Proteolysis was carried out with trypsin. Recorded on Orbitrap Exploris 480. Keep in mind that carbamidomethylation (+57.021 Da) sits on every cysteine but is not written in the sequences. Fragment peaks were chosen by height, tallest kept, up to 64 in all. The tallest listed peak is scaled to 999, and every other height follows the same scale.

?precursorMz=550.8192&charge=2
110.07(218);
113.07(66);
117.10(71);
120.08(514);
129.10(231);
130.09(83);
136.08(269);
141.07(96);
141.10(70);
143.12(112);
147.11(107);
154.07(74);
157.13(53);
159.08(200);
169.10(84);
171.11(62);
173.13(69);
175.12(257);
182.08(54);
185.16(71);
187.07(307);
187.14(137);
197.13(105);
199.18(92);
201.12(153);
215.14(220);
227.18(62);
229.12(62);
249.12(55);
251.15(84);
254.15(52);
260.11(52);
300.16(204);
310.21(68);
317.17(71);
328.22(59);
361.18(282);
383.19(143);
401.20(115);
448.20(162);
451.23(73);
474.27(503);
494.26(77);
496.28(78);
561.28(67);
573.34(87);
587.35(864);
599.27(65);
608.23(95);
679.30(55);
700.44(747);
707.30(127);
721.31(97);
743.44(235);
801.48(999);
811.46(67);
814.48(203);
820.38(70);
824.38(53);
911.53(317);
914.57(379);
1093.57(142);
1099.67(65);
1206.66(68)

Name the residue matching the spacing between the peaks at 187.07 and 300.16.
Gap 113.09: leucine or isoleucine (L/I), residue mass 113.08.

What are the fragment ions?
- y1, 175.12
- y3, 361.18
- y4, 474.27
- y5, 587.35
- y6, 700.44
- y7, 801.48
- y8, 914.57
- b2, 187.07
- b3, 300.16
- b4, 401.20
- b4-H2O, 383.19
- b5-H2O, 496.28
- a2, 159.08
- internal IG-CO, 143.12
- internal IG, 171.11
- internal LT-CO, 187.14
- internal LT-H2O, 197.13
- internal LL-CO, 199.18
- internal LT, 215.14
- internal LL, 227.18
- internal LTL-H2O, 310.21
- internal LTL, 328.22

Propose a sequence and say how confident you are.
1. GELTLLIGER - near certain

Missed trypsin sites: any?
None.

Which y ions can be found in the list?
y1, y3, y4, y5, y6, y7 and y8.

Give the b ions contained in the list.
b2, b3 and b4.

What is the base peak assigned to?
The m/z 801.48 peak is y7, meaning the last 7 residues (TLLIGER), charge 1+.